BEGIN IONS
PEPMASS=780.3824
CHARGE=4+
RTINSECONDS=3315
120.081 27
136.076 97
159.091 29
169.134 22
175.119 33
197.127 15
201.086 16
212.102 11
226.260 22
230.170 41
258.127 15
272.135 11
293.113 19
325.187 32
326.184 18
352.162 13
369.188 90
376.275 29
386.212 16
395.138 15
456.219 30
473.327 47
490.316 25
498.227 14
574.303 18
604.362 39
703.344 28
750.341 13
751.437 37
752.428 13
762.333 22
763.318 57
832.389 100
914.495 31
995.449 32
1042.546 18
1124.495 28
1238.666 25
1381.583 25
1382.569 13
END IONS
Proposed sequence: [+229.1629]-SEQEEYEAEGIAWEPVQYFNNK[+229.1629]
Certainty: confident, 99%
Mods: a TMT 6/10/11-plex tag on the N-terminus and a TMT 6/10/11-plex tag on K22 | Molecular formula: C135[13C]8H206N30[15N]2O46 | Bond coverage: 13 of 21 | From protein: Unconventional myosin-Ic (MYO1C, O00159)
Explained peaks: 832.389 b5, 136.076 immonium Y, 230.170 intact tag, 604.362 y3, 751.437 y4, 995.449 b6, 325.187 int. PVQ, 914.495 y5, 376.275 y1, 159.091 immonium W, 703.344 b4, 1124.495 b7, 120.081 immonium F, 490.316 y2, 1238.666 y8, 1381.583 b10, 169.134 int. PV-CO, 293.113 int. EY, 1042.546 y6, 574.303 b3, 201.086 int. EA, 197.127 int. PV

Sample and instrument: Sample origin: Homo sapiens. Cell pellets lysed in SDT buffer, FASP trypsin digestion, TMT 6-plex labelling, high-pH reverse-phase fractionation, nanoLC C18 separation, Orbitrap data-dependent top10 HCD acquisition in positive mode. The sample: strain: SaOS-2; material: osteosarcoma cells; tmt mix: MST4 overexpression and empty vector control, three replicates each. The sample was digested using trypsin. Setup: Orbitrap Fusion, HCD.